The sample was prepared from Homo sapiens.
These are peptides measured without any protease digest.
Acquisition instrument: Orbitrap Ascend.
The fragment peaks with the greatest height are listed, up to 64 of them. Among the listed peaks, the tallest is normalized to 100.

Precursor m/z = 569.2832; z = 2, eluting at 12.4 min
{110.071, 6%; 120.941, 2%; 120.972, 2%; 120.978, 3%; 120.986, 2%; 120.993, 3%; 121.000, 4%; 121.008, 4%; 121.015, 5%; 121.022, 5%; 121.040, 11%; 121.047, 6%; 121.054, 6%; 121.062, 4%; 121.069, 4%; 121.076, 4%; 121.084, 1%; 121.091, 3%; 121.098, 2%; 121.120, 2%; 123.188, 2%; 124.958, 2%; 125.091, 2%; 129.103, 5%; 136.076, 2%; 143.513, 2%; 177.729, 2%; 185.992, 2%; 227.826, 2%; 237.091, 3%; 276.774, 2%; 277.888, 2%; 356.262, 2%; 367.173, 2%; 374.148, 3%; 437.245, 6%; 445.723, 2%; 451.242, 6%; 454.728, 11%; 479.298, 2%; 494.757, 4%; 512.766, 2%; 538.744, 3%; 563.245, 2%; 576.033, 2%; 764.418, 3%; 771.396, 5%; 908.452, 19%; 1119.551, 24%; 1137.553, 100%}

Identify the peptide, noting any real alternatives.
TQHQRIHSM (confidence 99%)

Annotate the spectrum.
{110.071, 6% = imm(H); 120.941, 2% = ?; 120.972, 2% = ?; 120.978, 3% = ?; 120.986, 2% = ?; 120.993, 3% = ?; 121.000, 4% = ?; 121.008, 4% = ?; 121.015, 5% = ?; 121.022, 5% = ?; 121.040, 11% = ?; 121.047, 6% = ?; 121.054, 6% = ?; 121.062, 4% = ?; 121.069, 4% = ?; 121.076, 4% = ?; 121.084, 1% = ?; 121.091, 3% = ?; 121.098, 2% = ?; 121.120, 2% = ?; 123.188, 2% = ?; 124.958, 2% = ?; 125.091, 2% = ?; 129.103, 5% = ?; 136.076, 2% = ?; 143.513, 2% = ?; 177.729, 2% = ?; 185.992, 2% = ?; 227.826, 2% = ?; 237.091, 3% = y2; 276.774, 2% = ?; 277.888, 2% = ?; 356.262, 2% = ?; 367.173, 2% = b3; 374.148, 3% = y3; 437.245, 6% = ?; 445.723, 2% = y7-H2O++; 451.242, 6% = b7++; 454.728, 11% = y7++; 479.298, 2% = ?; 494.757, 4% = b8++; 512.766, 2% = ?; 538.744, 3% = ?; 563.245, 2% = ?; 576.033, 2% = ?; 764.418, 3% = b6; 771.396, 5% = y6; 908.452, 19% = y7; 1119.551, 24% = ?; 1137.553, 100% = prec}

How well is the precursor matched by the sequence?
The mass error is +0.8 ppm, as the calculated m/z is 569.2827.

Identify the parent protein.
Zinc finger protein 302 (ZNF302, Q9NR11), residues 436 to 444.

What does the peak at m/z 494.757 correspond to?
m/z 494.757 is assigned as b8++, that is, the first 8 residues (TQHQRIHS), charge 2+.

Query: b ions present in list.
b3, b6, b7 and b8.